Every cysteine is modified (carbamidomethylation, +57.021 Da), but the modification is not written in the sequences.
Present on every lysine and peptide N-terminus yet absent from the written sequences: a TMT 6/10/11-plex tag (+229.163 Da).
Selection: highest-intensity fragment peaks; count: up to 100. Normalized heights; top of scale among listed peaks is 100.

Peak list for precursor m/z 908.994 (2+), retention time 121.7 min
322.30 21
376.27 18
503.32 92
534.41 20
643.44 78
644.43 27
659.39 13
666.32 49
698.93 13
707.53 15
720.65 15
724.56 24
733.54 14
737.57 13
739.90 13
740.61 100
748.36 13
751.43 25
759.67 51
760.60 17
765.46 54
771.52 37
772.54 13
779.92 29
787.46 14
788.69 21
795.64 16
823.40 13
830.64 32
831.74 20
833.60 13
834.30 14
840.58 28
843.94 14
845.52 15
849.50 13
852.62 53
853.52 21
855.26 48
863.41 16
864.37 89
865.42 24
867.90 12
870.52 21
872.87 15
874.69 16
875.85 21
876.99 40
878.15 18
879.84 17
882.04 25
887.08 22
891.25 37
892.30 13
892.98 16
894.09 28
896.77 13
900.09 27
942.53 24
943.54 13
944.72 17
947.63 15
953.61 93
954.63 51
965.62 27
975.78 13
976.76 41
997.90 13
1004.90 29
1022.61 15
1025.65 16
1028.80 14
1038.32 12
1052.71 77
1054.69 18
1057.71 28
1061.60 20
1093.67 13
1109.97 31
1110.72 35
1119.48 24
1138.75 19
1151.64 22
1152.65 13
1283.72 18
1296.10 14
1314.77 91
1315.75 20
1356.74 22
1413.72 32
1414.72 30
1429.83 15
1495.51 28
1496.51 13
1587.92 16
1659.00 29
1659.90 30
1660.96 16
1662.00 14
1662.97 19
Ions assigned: y1 376.27, y3 534.41, y4 724.56, y5 795.64, y6 852.62, y7 953.61, y8 1052.71, y9 1151.64, y10 1314.77, y11 1429.83, b3 503.32, b4 666.32, b5 765.46, b6 864.37, b7 965.62, b8 1022.61, b9 1093.67, b10 1283.72, b7-H2O 947.63, p-H2O^2 900.09, y6 M+1 853.52, b6 M+1 865.42, y7 M+1 954.63, y9 M+1 1152.65, y10 M+1 1315.75
Potential peptides:
* SADYVVTGAW(kyn)SAK [90%]
Modifications: oxidation to kynurenine on W10
Chemical formula: C76[13C]8H131N17[15N]2O25
Monoisotopic mass: 1815.9773 Da
Share of listed intensity explained: 36%
Cleavages seen: 10 of 12
Protein: Phosphoserine aminotransferase (Psat1, Q99K85)
Protein's organism: Mus musculus
Residues the ladder does not order: S1-A2, S11-A12

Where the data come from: Species: Mus musculus. Protein cleavage by trypsin. Acquired on Orbitrap Fusion Lumos with CID. Fragments were measured at unit resolution, so match them within 0.5 m/z.